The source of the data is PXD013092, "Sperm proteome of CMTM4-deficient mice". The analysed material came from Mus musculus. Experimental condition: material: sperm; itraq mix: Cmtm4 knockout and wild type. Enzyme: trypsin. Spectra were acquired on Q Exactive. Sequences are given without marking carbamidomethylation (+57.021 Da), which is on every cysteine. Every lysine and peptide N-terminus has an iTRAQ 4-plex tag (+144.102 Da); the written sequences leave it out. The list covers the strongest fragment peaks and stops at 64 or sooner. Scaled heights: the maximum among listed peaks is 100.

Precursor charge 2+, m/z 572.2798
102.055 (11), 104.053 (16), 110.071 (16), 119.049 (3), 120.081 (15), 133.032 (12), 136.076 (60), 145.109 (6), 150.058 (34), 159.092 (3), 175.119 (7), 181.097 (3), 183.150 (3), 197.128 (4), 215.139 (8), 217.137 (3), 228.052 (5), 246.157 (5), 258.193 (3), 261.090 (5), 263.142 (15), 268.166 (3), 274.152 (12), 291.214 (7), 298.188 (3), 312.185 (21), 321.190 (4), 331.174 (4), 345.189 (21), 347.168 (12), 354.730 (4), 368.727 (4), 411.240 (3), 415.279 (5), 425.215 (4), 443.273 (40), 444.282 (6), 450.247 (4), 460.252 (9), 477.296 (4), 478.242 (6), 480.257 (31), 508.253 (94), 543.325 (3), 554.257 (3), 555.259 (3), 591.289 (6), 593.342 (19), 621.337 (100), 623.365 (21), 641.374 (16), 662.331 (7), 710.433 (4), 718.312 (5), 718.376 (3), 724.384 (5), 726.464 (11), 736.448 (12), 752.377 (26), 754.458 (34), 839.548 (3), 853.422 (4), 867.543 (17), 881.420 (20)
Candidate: EAYLMELM 99%
Theoretical neutral mass: 1142.5474 Da; Explained intensity: 56%; Bond coverage: 7 of 7; Neutral mass: 1142.545 Da; Order taken from the database: none
Peak assignments:
- 102.06: Imm-E
- 104.05: Imm-M
- 136.08: Imm-Y
- 145.11: intact tag
- 150.06: y1
- 246.16: a1
- 261.09: internal ME
- 263.14: y2
- 274.15: b1
- 345.19: b2
- 480.26: a3
- 508.25: b3
- 593.34: a4
- 621.34: b4
- 724.38: a5
- 752.38: b5
- 853.42: a6
- 881.42: b6